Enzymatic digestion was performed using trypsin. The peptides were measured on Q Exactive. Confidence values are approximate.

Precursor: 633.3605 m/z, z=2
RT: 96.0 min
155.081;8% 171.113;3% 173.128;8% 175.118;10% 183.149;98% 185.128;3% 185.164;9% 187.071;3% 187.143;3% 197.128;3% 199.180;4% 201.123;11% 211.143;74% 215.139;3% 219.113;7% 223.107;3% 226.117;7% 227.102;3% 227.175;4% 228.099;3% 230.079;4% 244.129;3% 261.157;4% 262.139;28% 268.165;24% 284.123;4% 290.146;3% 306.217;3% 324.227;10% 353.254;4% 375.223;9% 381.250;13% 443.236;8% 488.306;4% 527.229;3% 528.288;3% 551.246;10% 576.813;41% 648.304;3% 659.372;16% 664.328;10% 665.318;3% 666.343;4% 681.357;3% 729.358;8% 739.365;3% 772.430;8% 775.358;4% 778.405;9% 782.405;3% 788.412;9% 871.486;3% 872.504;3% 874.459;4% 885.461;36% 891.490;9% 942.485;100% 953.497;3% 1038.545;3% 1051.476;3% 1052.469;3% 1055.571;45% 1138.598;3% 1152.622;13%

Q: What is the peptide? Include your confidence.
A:
1) LPLGPEGNLLDK	0.99

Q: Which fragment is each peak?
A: {"internal GP": 155.081, "internal LG": 171.113, "a2": 183.149, "internal EG": 187.071, "internal LL-28": 199.180, "b2": 211.143, "internal PE": 227.102, "internal LL": 227.175, "y2-18": 244.129, "y2": 262.139, "internal PLG": 268.165, "internal GPE": 284.123, "b3-18": 306.217, "b3": 324.227, "a4": 353.254, "y3": 375.223, "b4": 381.250, "y8^2": 443.236, "y4": 488.306, "y10^2": 528.288, "y11^2": 576.813, "y6": 659.372, "b8": 778.405, "y7": 788.412, "b9-17": 874.459, "y8": 885.461, "b9": 891.490, "y9": 942.485, "y10-17": 1038.545, "y10": 1055.571, "y11": 1152.622}

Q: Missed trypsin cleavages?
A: Missed sites: 0.